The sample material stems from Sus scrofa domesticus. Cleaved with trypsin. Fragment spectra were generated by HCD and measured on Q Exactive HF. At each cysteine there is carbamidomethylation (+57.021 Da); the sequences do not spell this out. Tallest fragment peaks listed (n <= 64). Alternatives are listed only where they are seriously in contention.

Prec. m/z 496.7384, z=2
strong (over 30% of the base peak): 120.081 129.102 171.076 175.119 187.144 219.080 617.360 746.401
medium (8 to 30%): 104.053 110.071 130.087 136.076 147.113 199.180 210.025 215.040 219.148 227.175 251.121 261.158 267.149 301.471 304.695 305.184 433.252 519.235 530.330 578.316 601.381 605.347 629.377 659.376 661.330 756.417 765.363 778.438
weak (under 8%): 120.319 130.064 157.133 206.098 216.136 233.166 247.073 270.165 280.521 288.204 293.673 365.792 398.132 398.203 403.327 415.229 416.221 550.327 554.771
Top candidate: DMESELLR (prob. 0.98)
Mods: none
Elemental formula: C40H69N11O16S
Calculated monoisotopic mass: 991.4644 Da
Precursor mass error: -2.2 ppm
Matched intensity: 22%
Bonds covered: 5 of 7
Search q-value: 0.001
Annotated peaks: y1 (175.12); y2 (288.20); y4 (530.33); y5 (617.36); y6 (746.40); b2 (247.07); a2 (219.08); M immonium (104.05)